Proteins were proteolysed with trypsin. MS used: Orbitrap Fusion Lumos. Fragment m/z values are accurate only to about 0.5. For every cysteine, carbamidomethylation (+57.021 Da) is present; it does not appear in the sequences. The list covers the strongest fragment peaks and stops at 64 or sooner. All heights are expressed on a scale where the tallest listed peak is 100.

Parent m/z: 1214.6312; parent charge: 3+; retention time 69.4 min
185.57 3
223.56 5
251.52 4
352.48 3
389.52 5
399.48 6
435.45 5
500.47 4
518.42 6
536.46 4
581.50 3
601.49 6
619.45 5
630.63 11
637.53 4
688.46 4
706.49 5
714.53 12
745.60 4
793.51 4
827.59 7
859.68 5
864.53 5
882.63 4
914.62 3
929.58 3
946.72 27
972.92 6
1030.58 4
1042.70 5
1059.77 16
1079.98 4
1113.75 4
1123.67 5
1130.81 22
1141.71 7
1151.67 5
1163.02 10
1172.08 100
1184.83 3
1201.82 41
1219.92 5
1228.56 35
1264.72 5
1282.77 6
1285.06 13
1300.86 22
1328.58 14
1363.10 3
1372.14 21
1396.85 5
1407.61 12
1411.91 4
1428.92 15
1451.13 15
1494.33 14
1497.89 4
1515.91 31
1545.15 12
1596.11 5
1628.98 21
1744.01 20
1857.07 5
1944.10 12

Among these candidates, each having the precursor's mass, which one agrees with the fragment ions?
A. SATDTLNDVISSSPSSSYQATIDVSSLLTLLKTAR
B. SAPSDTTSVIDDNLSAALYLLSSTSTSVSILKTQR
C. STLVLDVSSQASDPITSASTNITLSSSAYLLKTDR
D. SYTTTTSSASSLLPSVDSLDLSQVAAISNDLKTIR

D
b and y ion matches: 4 for A, 5 for B, 2 for C and 30 for D.

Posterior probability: 99%
Ions assigned: b3 352.48, y3 389.52, y4-NH3 500.47, b5-H2O 536.46, y11++ 601.49, y5 630.63, b6-H2O 637.53, y6 745.60, y7 859.68, b9-H2O 882.63, y8 946.72, y18++ 972.92, y9-NH3 1042.70, y9 1059.77, y20++ 1079.98, y10-NH3 1113.75, y10 1130.81, y22-H2O++ or b23-H2O++ 1163.02, y11-NH3 1184.83, y11 1201.82, y23++ 1228.56, y24++ 1285.06, y12 or b13 1300.86, y25++ 1328.58, y26++ 1372.14, y27++ 1407.61, y13-NH3 1411.91, y13 1428.92, y28++ 1451.13, y29++ 1494.33, y14 1515.91, y30++ 1545.15, y15 1628.98, y16 1744.01, y17 1857.07, y18 1944.10